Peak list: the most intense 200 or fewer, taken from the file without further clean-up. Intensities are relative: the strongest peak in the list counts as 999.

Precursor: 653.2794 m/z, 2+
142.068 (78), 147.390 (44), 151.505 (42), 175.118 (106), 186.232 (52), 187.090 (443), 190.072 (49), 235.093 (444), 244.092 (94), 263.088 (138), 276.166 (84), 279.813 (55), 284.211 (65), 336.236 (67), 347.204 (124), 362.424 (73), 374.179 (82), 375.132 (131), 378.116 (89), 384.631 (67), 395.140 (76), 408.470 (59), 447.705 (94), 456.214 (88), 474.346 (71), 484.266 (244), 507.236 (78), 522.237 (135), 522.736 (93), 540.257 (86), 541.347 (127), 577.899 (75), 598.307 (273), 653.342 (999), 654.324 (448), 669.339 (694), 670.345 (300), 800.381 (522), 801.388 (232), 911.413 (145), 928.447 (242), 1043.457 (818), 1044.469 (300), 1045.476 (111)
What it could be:
1. MMDQMANHATR 99%
Calculated monoisotopic mass: 1304.5424 Da | Intensity explained: 63% | Backbone bonds with an ion: 9 of 10 | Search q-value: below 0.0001 | Precursor neutral mass: 1304.544 Da
Ion assignments: 175.118 y1, 235.093 a2, 244.092 internal-DQ, 263.088 b2, 276.166 y2, 347.204 y3, 375.132 internal-MDQ, 378.116 b3, 456.214 y8-NH3 2+, 484.266 y4, 522.237 y9 2+, 522.736 y9 2+ 13C, 598.307 y5, 669.339 y6, 670.345 y6 13C, 800.381 y7, 801.388 y7 13C, 911.413 y8-NH3, 928.447 y8, 1043.457 y9, 1044.469 y9 13C, 1045.476 y9 13C2

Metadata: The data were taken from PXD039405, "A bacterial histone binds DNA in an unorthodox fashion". Digestion protease: trypsin. Ion dissociation was performed by HCD.